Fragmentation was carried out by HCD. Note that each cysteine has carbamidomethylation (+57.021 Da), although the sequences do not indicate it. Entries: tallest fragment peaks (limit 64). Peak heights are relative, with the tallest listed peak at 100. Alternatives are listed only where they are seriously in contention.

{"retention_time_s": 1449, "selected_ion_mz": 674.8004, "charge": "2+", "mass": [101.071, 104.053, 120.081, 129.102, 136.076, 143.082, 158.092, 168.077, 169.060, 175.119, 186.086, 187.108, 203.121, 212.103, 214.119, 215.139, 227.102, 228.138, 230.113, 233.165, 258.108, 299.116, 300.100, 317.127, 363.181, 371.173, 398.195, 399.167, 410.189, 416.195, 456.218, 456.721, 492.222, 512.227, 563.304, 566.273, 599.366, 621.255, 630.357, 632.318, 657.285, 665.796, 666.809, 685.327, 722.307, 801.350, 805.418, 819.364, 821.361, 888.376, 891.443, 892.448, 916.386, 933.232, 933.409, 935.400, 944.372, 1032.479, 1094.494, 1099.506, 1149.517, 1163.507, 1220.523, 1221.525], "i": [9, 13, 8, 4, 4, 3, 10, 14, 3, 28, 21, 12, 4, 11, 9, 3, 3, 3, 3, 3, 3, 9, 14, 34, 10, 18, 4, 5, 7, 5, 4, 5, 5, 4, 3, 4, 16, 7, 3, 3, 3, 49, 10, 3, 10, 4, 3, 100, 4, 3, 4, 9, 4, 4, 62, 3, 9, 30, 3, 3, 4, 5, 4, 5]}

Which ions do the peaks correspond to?
- 175.119: y1
- 363.181: y3
- 492.222: y4
- 621.255: y5
- 722.307: y6
- 819.364: y7
- 410.189: y7++
- 933.409: y8
- 1032.479: y9
- 1163.507: y10
- 1220.523: y11
- 186.086: b2
- 317.127: b3
- 416.195: b4
- 801.350: y7-H2O
- 916.386: y8-NH3
- 168.077: b2-H2O
- 169.060: b2-NH3
- 299.116: b3-H2O
- 300.100: b3-NH3
- 399.167: b4-NH3
- 512.227: b5-H2O
- 101.071: a1
- 158.092: a2
- 665.796: precursor-H2O++
- 212.103: internal NP
- 214.119: internal VN
- 104.053: immonium M
- 1221.525: y11 isotope

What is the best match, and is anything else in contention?
- QGMVNPTEEGMR: almost certain, 99%

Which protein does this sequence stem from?
Cytochrome P450 4F2 (CYP4F2, P78329), residues 64 to 75.

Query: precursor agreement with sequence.
The m/z should be 674.8028 in theory, so the error is -3.6 ppm.

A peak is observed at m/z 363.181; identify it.
m/z 363.181 corresponds to y3, i.e. the last 3 residues (GMR), charge 1+.